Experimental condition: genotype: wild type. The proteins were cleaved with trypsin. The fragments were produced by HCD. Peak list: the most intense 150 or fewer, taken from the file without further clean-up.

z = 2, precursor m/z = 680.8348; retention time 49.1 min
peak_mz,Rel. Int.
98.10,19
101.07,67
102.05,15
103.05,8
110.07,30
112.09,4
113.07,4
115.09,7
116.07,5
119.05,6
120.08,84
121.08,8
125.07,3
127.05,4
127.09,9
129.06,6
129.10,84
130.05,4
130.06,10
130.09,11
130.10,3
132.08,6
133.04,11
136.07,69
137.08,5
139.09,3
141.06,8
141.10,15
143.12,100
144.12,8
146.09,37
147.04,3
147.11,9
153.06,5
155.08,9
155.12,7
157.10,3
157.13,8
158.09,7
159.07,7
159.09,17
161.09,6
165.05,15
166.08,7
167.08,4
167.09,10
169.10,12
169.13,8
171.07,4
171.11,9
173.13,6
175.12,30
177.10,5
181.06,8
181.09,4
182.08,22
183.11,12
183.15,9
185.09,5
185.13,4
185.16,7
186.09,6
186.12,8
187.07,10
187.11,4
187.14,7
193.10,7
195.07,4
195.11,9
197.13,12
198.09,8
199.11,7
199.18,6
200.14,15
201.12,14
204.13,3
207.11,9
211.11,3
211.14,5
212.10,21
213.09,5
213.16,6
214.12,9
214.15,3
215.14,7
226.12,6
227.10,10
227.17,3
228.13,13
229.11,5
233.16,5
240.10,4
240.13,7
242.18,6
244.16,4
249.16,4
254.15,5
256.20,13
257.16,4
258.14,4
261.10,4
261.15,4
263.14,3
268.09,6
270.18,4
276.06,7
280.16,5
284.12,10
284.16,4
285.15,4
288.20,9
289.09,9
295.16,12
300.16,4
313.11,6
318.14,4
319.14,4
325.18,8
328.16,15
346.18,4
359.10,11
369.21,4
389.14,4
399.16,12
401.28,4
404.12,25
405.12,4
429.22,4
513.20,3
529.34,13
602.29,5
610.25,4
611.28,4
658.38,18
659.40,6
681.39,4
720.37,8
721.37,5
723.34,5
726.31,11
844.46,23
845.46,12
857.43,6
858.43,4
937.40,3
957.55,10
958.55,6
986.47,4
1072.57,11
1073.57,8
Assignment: (+57.02)-AC(+57.02)DLWEQILR
Reliability: probable
Other contenders: nothing close
Precursor error: -4.0 ppm | Intensity explained: 20% | Cleavages seen: 9 of 9 | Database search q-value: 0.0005
Annotation:
a1 101.07
imm(E) 102.05
imm(R-NH3) 112.09
b1 129.06
imm(C(cam)) 133.04
y1-NH3 158.09
imm(W) 159.09
y1 175.12
a2 261.10
y2 288.20
b2 289.09
y3 401.28
b3 404.12
b3 iso1 405.12
y4 529.34
y5 658.38
y6 844.46
y6 iso1 845.46
y7 957.55
y7 iso1 958.55
y8 1072.57
y8 iso1 1073.57